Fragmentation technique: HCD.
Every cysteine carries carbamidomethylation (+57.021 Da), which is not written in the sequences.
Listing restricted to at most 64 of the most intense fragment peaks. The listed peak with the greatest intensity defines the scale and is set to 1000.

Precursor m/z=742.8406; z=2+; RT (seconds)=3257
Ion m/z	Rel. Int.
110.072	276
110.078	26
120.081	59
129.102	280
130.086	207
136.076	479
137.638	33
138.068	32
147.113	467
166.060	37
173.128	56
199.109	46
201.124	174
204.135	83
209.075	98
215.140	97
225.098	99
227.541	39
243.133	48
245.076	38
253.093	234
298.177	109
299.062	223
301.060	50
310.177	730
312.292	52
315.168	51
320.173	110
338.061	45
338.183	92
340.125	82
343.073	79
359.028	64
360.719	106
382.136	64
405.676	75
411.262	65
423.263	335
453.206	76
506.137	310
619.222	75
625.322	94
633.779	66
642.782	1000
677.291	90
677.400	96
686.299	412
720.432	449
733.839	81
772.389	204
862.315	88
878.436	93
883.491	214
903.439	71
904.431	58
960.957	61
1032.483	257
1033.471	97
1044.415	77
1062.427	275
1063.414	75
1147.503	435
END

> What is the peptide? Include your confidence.
ISHN(+0.98)EMFSDIYK, probability 99%

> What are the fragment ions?
110.072  Imm-H
120.081  Imm-F
129.102  y1-18
130.086  y1-17
136.076  Imm-Y
147.113  y1
173.128  a2
201.124  b2
225.098  int SH
245.076  int N(+0.98)E
253.093  int HN(+0.98)
310.177  y2
320.173  b3-18
338.183  b3
340.125  int SHN(+0.98)
382.136  int HN(+0.98)E
423.263  y3
453.206  b4
625.322  y5
633.779  y10-18^2
642.782  y10^2
677.291  y11-18^2
686.299  y11^2
733.839  parent-18^2
772.389  y6
903.439  y7
1032.483  y8
1044.415  b9-18
1062.427  b9
1147.503  y9

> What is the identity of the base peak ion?
That's y10^2 at m/z 642.782, in other words the last 10 residues (HNEMFSDIYK), charge 2+.

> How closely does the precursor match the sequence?
Using the theoretical m/z of 742.8399, one obtains an error of +0.9 ppm.